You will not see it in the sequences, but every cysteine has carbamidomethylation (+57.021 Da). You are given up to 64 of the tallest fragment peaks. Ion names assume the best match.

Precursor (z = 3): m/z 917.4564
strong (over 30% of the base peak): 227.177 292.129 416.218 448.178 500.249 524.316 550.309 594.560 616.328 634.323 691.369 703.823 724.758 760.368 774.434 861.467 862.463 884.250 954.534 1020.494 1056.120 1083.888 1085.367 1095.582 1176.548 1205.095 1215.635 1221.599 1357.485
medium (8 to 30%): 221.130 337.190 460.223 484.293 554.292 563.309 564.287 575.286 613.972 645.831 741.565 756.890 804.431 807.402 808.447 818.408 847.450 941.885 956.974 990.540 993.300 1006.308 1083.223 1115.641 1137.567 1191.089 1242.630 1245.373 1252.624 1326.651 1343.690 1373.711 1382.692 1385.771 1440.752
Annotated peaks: 416.218 y4, 634.323 y6 +AF, 804.431 y8 +LG, 861.467 y9 +G, 1242.630 y12 +FSF, 1343.690 y13 +T, 1221.599 b12, 616.328 y6-H2O, 1326.651 y13-NH3
First choice: FSVQGSQVTSSLWTFSFGLGAFSGPR [90%]
Mods: none; Formula: C127H184N32O37; Error: -1.0 ppm; Cleavages seen: 7 of 25; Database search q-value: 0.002; Observed mass: 2749.347 Da

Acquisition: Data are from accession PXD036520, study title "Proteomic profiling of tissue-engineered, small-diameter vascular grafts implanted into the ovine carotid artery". Organism(s): Ovis aries. The digesting enzyme was trypsin. The instrument was timsTOF Pro.